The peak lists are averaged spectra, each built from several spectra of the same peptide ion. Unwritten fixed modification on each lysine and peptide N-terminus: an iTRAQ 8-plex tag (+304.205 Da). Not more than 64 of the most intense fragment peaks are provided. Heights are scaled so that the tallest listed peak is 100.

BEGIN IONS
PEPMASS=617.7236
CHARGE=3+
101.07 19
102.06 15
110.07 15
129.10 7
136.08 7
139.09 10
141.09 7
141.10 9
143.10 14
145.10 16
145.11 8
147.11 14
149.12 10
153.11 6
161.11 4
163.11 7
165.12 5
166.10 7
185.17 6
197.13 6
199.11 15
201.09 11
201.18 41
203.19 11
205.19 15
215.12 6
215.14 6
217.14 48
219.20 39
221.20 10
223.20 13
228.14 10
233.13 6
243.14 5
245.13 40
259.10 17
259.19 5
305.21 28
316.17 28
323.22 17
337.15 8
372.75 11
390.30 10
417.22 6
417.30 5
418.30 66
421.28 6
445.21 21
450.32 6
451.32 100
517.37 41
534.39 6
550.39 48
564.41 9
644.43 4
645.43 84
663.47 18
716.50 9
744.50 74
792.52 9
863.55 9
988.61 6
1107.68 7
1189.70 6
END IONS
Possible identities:
  IVQVPFAELVK (firm, 99%)
Molecular formula: C74[13C]14H147N19[15N]2O21
Calculated monoisotopic mass: 1850.1491 Da
Intensity explained: 63%
Bond coverage: 9 of 10
Protein: tRNA (guanine-N(7)-)-methyltransferase (trmB, P0A8I5)
Location: 156-166
Taxon: Escherichia coli
Explained peaks: 101.07 = Imm-Q | 102.06 = Imm-E | 197.13 = int VP | 201.09 = int AE | 215.14 = int EL-CO | 217.14 = int PF-CO | 228.14 = int VQ | 243.14 = int EL | 245.13 = int PF | 305.21 = intact tag | 316.17 = int PFA | 390.30 = a1 | 418.30 = b1 | 445.21 = int PFAE | 451.32 = y1 | 517.37 = b2 | 550.39 = y2 | 645.43 = b3 | 663.47 = y3 | 716.50 = a4 | 744.50 = b4 | 792.52 = y4 | 863.55 = y5 | 988.61 = b6 | 1107.68 = y7

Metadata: Sample: Escherichia coli. Fragmentation method: HCD.